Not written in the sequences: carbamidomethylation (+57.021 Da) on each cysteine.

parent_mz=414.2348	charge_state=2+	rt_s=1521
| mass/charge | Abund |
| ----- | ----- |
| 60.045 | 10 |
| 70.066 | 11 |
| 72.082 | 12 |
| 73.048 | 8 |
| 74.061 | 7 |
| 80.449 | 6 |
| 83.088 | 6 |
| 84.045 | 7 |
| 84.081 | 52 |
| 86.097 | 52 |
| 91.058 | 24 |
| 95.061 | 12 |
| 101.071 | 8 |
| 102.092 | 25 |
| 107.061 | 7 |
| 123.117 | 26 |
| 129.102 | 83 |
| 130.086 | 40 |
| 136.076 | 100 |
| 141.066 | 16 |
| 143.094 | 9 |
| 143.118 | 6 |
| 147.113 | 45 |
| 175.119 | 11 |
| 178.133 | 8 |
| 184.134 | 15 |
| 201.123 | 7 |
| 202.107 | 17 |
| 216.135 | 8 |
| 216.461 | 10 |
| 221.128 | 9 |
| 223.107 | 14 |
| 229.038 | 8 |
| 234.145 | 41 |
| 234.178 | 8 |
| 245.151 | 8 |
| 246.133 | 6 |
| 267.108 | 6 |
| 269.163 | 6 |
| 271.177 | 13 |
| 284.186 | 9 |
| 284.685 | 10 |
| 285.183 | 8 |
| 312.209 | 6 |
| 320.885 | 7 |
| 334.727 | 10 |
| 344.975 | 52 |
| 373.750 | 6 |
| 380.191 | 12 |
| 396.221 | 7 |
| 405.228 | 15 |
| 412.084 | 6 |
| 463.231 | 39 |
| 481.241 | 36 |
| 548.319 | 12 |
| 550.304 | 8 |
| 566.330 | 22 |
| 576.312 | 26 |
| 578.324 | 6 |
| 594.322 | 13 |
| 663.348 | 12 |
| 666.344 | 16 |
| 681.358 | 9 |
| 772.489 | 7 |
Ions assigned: y1 147.113, y2 234.145, b4 481.241, b5 594.322, b6 681.358, y1-18 129.102, y1-17 130.086, y2-18 216.135, b4-18 463.231, b5-18 576.312, b6-18 663.348, a5 566.330, p-18^2+ 405.228, imm S 60.045, imm T 74.061, imm K-17 84.081, imm L/I 86.097
Call: (+42.01)-THISISK, 45%; LHETLSK, 40%

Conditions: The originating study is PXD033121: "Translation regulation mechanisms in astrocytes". organism=Mus musculus. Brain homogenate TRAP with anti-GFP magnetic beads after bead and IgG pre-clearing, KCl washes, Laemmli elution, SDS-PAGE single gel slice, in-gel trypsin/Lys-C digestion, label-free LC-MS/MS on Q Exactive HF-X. Peptides were produced with trypsin as the protease. Fragmentation technique: HCD.